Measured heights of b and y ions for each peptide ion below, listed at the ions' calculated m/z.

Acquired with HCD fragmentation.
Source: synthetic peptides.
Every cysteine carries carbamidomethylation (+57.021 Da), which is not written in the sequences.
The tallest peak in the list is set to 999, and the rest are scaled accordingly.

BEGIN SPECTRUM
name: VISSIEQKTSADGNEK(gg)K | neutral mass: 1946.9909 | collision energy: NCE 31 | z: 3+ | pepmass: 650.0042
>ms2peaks
	147.1128 | 40 (y1)
	213.1598 | 200 (b2)
	300.1918 | 30 (b3)
	387.2238 | 10 (b4)
	389.2507 | 60 (y2)
	518.2933 | 20 (y3)
	596.3018 | 30 (y10^2+)
	632.3362 | 20 (y4)
	660.3311 | 50 (y11^2+)
	689.3577 | 110 (y5)
	715.8597 | 70 (b14^2+)
	724.8524 | 120 (y12^2+)
	781.3945 | 80 (y13^2+)
	804.3846 | 70 (y6)
	824.9105 | 100 (y14^2+)
	868.4265 | 999 (y15^2+)
	875.4218 | 50 (y7)
	924.9685 | 60 (y16^2+)
	962.4537 | 70 (y8)
	1063.5015 | 100 (y9)
	1191.5964 | 40 (y10)
	1319.6550 | 10 (y11)
END SPECTRUM

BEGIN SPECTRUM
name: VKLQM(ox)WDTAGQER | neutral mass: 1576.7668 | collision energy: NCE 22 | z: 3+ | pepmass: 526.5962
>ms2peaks
	175.1190 | 43 (y1)
	216.6137 | 14 (y3^2+)
	228.1707 | 174 (b2)
	245.1244 | 29 (y4^2+)
	280.6430 | 101 (y5^2+)
	304.1616 | 58 (y2)
	308.6780 | 14 (b5^2+)
	331.1668 | 145 (y6^2+)
	341.2547 | 29 (b3)
	401.7177 | 58 (b6^2+)
	432.2201 | 87 (y3)
	459.2311 | 275 (b7^2+)
	469.3133 | 43 (b4)
	481.7200 | 58 (y8^2+)
	489.2416 | 999 (y4)
	509.7549 | 405 (b8^2+)
	545.2735 | 101 (b9^2+)
	555.2377 | 72 (y9^2+)
	560.2787 | 565 (y5)
	573.7842 | 14 (b10^2+)
	616.3487 | 116 (b5)
	619.2670 | 14 (y10^2+)
	661.3264 | 449 (y6)
	675.8090 | 116 (y11^2+)
	739.8564 | 58 (y12^2+)
	776.3533 | 145 (y7)
	802.4280 | 43 (b6)
	917.4550 | 145 (b7)
	962.4326 | 29 (y8)
	1018.5026 | 72 (b8)
	1089.5398 | 14 (b9)
END SPECTRUM

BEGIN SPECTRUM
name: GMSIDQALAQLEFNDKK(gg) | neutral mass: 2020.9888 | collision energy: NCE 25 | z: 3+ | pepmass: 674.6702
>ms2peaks
	189.0692 | 230 (b2)
	261.1557 | 170 (y1)
	276.1013 | 180 (b3)
	383.1981 | 40 (y5^2+)
	504.2776 | 130 (y3)
	568.2908 | 90 (y8^2+)
	603.8093 | 130 (y9^2+)
	618.3206 | 200 (y4)
	660.3513 | 130 (y10^2+)
	695.8699 | 90 (y11^2+)
	703.3079 | 40 (b7)
	759.8992 | 110 (y12^2+)
	765.3890 | 410 (y5)
	816.3920 | 50 (b8)
	817.4127 | 999 (y13^2+)
	873.9547 | 280 (y14^2+)
	881.4274 | 290 (b16^2+)
	894.4316 | 400 (y6)
	917.4707 | 899 (y15^2+)
	1007.5156 | 210 (y7)
	1015.4877 | 100 (b10)
	1135.5742 | 120 (y8)
	1206.6113 | 120 (y9)
	1319.6954 | 40 (y10)
END SPECTRUM

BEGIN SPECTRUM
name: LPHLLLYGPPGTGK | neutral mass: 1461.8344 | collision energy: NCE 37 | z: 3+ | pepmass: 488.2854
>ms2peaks
	147.1128 | 50 (y1)
	204.1343 | 110 (y2)
	211.1441 | 20 (b2)
	230.1317 | 50 (y5^2+)
	278.6581 | 250 (y6^2+)
	305.1819 | 150 (y3)
	348.2030 | 350 (b3)
	362.2034 | 150 (y4)
	459.2562 | 999 (y5)
	461.2871 | 460 (b4)
	556.3090 | 589 (y6)
	574.3712 | 440 (b5)
	613.3304 | 519 (y7)
	687.4552 | 140 (b6)
	776.3937 | 110 (y8)
	907.5400 | 50 (b8)
END SPECTRUM

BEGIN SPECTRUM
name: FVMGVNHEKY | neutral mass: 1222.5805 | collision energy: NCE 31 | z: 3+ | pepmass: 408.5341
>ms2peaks
	182.0812 | 539 (y1)
	247.1441 | 410 (b2)
	288.6425 | 40 (y4^2+)
	310.1761 | 270 (y2)
	345.6639 | 80 (y5^2+)
	378.1846 | 10 (b3)
	395.1981 | 240 (y6^2+)
	423.7089 | 529 (y7^2+)
	435.2061 | 30 (b4)
	439.2187 | 160 (y3)
	457.7131 | 20 (b8^2+)
	489.2291 | 819 (y8^2+)
	538.7633 | 70 (y9^2+)
	576.2776 | 290 (y4)
	648.3174 | 100 (b6)
	690.3206 | 380 (y5)
	789.3890 | 130 (y6)
	846.4105 | 999 (y7)
	977.4509 | 150 (y8)
END SPECTRUM

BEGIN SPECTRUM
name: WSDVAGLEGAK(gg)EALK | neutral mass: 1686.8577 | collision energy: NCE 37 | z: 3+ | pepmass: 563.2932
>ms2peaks
	147.1128 | 440 (y1)
	260.1969 | 210 (y2)
	274.1186 | 90 (b2)
	331.2340 | 250 (y3)
	351.7109 | 20 (y5^2+)
	387.2294 | 140 (y6^2+)
	389.1456 | 160 (b3)
	415.7402 | 60 (y7^2+)
	460.2766 | 370 (y4)
	480.2614 | 30 (y8^2+)
	488.2140 | 40 (b4)
	536.8035 | 20 (y9^2+)
	559.2511 | 20 (b5)
	565.3142 | 20 (y10^2+)
	600.8328 | 30 (y11^2+)
	616.2725 | 90 (b6)
	679.3228 | 10 (b12^2+)
	702.4145 | 340 (y5)
	729.3566 | 40 (b7)
	773.4516 | 260 (y6)
	830.4730 | 999 (y7)
	959.5156 | 519 (y8)
	1072.5997 | 70 (y9)
	1129.6212 | 220 (y10)
	1200.6583 | 120 (y11)
END SPECTRUM

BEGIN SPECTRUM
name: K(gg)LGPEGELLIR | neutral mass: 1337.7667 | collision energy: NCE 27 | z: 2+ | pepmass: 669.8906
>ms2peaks
	175.1190 | 50 (y1)
	288.2030 | 20 (y2)
	356.2292 | 260 (b2)
	401.2871 | 20 (y3)
	413.2507 | 110 (b3)
	492.2797 | 10 (y9^2+)
	514.3712 | 30 (y4)
	639.3461 | 30 (b5)
	700.4352 | 70 (y6)
	825.4101 | 20 (b7)
	829.4778 | 20 (y7)
	926.5306 | 200 (y8)
	938.4942 | 20 (b8)
	983.5520 | 999 (y9)
	1051.5782 | 20 (b9)
	1096.6361 | 100 (y10)
	1164.6624 | 30 (b10)
END SPECTRUM

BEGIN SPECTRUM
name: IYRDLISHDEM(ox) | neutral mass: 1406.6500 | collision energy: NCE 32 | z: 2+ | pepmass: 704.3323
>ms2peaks
	166.0532 | 200 (y1)
	277.1547 | 20 (b2)
	295.0958 | 50 (y2)
	410.1228 | 80 (y3)
	433.2558 | 60 (b3)
	499.7745 | 130 (b8^2+)
	547.1817 | 120 (y4)
	548.2827 | 200 (b4)
	557.2880 | 999 (b9^2+)
	621.8093 | 500 (b10^2+)
	634.2137 | 190 (y5)
	647.7902 | 30 (y10^2+)
	661.3668 | 190 (b5)
	747.2978 | 20 (y6)
	774.4509 | 519 (b6)
	860.3818 | 10 (y7)
	861.4828 | 420 (b7)
	975.4088 | 20 (y8)
	998.5418 | 180 (b8)
	1113.5687 | 170 (b9)
	1131.5099 | 10 (y9)
	1242.6113 | 20 (b10)
END SPECTRUM

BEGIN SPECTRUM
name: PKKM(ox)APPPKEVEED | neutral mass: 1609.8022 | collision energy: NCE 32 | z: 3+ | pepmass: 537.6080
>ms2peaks
	134.0448 | 999 (y1)
	226.1550 | 190 (b2)
	263.0874 | 140 (y2)
	286.6649 | 180 (b5^2+)
	335.1913 | 559 (b6^2+)
	383.7177 | 629 (b7^2+)
	560.8128 | 330 (b10^2+)
	572.3225 | 330 (b5)
	610.3470 | 400 (b11^2+)
	669.3752 | 140 (b6)
	674.8683 | 789 (b12^2+)
	739.3896 | 490 (b13^2+)
	845.3887 | 410 (y7)
	942.4415 | 529 (y8)
END SPECTRUM

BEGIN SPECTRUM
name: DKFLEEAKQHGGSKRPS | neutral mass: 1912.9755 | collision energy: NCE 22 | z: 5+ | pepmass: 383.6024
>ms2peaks
	106.0499 | 20 (y1)
	203.1026 | 61 (y2)
	244.1292 | 245 (b2)
	275.8157 | 61 (y8^3+)
	316.1797 | 41 (y6^2+)
	317.1658 | 143 (b5^2+)
	321.1712 | 61 (b8^3+)
	344.6905 | 408 (y7^2+)
	359.2037 | 82 (y3)
	361.2002 | 204 (y10^3+)
	384.8793 | 999 (y11^3+)
	391.1976 | 571 (b3)
	409.5436 | 41 (b10^3+)
	413.2199 | 122 (y8^2+)
	427.8935 | 775 (y12^3+)
	470.9077 | 958 (y13^3+)
	477.2492 | 82 (y9^2+)
	504.2816 | 428 (b4)
	508.6024 | 285 (y14^3+)
	541.2967 | 82 (y10^2+)
	576.8152 | 102 (y11^2+)
	631.3522 | 41 (y6)
	633.3243 | 102 (b5)
	641.3365 | 20 (y12^2+)
	688.3737 | 41 (y7)
	762.3668 | 20 (b6)
END SPECTRUM

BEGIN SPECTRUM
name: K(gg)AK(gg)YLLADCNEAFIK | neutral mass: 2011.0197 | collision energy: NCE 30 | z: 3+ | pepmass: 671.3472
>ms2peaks
	147.1128 | 280 (y1)
	260.1969 | 210 (y2)
	314.1823 | 120 (b2)
	360.1954 | 40 (b4^2+)
	407.2653 | 240 (y3)
	416.7374 | 240 (b5^2+)
	441.2129 | 160 (y7^2+)
	473.2794 | 170 (b6^2+)
	478.3024 | 230 (y4)
	498.7264 | 90 (y8^2+)
	508.7980 | 70 (b7^2+)
	534.2449 | 70 (y9^2+)
	556.3202 | 140 (b3)
	566.3115 | 60 (b8^2+)
	590.7870 | 50 (y10^2+)
	607.3450 | 150 (y5)
	646.3268 | 30 (b9^2+)
	647.3290 | 20 (y11^2+)
	719.3835 | 300 (b4)
	721.3879 | 350 (y6)
	767.8696 | 40 (b11^2+)
	803.3881 | 50 (b12^2+)
	832.4676 | 719 (b5)
	881.4186 | 460 (y7)
	885.4482 | 20 (y14^2+)
	945.5516 | 240 (b6)
	996.4455 | 879 (y8)
	1016.5887 | 80 (b7)
	1067.4827 | 999 (y9)
	1131.6157 | 40 (b8)
	1180.5667 | 280 (y10)
	1293.6508 | 40 (y11)
END SPECTRUM

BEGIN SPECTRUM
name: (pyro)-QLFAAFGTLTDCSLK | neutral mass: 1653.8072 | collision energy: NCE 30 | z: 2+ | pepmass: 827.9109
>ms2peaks
	147.1128 | 40 (y1)
	260.1969 | 20 (y2)
	347.2289 | 40 (y3)
	372.1918 | 689 (b3)
	443.2289 | 999 (b4)
	507.2596 | 90 (y4)
	514.2660 | 569 (b5)
	571.2816 | 30 (y10^2+)
	622.2865 | 100 (y5)
	661.3344 | 50 (b6)
	718.3559 | 30 (b7)
	723.3342 | 200 (y6)
	819.4036 | 50 (b8)
	836.4182 | 160 (y7)
	937.4659 | 120 (y8)
	994.4874 | 639 (y9)
	1141.5558 | 440 (y10)
	1212.5929 | 150 (y11)
	1283.6300 | 20 (y12)
END SPECTRUM

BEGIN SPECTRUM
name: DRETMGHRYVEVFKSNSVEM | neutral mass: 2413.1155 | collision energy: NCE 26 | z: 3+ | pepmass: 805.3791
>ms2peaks
	150.0583 | 182 (y1)
	279.1009 | 182 (y2)
	492.2274 | 91 (b8^2+)
	623.2933 | 91 (b10^2+)
	687.8146 | 182 (b11^2+)
	737.3488 | 545 (b12^2+)
	794.3713 | 272 (y7)
	810.8830 | 999 (b13^2+)
	874.9305 | 636 (b14^2+)
	975.4680 | 272 (b16^2+)
	1068.5182 | 272 (b18^2+)
END SPECTRUM